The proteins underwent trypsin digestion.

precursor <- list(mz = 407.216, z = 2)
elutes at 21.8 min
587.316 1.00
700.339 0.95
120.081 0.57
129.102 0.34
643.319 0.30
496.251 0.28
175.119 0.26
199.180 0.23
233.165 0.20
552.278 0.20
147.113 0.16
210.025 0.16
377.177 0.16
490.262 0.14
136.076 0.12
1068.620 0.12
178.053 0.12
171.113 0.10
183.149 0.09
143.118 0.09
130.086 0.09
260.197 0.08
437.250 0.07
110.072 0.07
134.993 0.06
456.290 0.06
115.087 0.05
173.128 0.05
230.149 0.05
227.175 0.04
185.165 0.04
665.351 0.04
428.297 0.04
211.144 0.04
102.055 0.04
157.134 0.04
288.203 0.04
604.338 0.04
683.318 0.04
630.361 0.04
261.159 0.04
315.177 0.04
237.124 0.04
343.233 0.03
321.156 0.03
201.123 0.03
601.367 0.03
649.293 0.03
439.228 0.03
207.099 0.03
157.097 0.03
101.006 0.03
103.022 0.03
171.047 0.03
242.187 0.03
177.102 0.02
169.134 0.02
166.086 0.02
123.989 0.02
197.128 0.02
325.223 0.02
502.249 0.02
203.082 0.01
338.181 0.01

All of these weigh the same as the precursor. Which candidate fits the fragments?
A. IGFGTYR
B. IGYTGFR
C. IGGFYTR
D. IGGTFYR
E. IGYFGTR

A, IGFGTYR.

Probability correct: 99%
Fragment matches:
700.339,y6+
120.081,immonium F
643.319,y5+
496.251,y4+
175.119,y1+
136.076,immonium Y
171.113,b2+
143.118,a2+
683.318,y6-NH3+
321.156,y2-NH3+
439.228,y3+
338.181,y2+